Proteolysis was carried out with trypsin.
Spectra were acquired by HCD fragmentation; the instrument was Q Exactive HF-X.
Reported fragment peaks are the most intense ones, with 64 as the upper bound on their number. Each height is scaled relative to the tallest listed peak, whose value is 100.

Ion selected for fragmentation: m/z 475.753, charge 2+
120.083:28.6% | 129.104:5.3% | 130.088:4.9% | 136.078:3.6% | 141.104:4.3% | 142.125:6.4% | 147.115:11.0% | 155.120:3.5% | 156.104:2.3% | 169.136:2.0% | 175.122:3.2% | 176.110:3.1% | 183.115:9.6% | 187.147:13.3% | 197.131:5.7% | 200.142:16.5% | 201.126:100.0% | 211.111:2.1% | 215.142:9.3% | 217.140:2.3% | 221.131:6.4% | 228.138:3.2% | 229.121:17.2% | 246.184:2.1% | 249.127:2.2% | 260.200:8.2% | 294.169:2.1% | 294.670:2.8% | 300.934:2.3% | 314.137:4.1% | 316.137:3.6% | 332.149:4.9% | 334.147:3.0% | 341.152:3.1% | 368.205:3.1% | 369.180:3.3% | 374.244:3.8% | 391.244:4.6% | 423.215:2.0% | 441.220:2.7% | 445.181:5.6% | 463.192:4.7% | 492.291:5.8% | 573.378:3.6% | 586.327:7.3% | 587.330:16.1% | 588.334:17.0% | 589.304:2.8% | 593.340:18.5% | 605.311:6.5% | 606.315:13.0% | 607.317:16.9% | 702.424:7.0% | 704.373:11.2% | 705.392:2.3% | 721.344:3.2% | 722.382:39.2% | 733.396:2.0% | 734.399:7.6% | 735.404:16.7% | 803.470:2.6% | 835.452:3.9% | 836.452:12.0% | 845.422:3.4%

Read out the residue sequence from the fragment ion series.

The precursor ion (m/z 475.753, charge 2+) has a neutral mass of 949.491 Da.

In the y series, reading runs from the C-terminus and begins at water plus a proton (19.018):
y1 147.115: +128.097 = K
y2 260.200: +113.085 = L/I
y3 391.244: +131.044 = M
y4 492.291: +101.047 = T
y5 593.340: +101.049 = T
y6 722.382: +129.042 = E
Spacing between the final y ion and MH+: 228.12 = a gap that could be D + L/I, or E + V

These singly charged ions give only part of the sequence: (228.12 Da)ETTMLK. Any L could be I.

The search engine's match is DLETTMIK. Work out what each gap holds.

Gap 228.12 -> DL (228.111)
Total: 949.479 Da calculated, 949.491 Da from the precursor.

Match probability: 99%
Fragment ions:
m/z 129.104: y1-H2O
m/z 130.088: y1-NH3
m/z 147.115: y1
m/z 201.126: a2
m/z 211.111: b2-H2O
m/z 229.121: b2
m/z 260.200: y2
m/z 314.137: internal ETT-H2O
m/z 316.137: internal TTM-H2O
m/z 332.149: internal ETT
m/z 334.147: internal TTM
m/z 391.244: y3
m/z 463.192: internal ETTM
m/z 492.291: y4
m/z 593.340: y5
m/z 704.373: y6-H2O
m/z 722.382: y6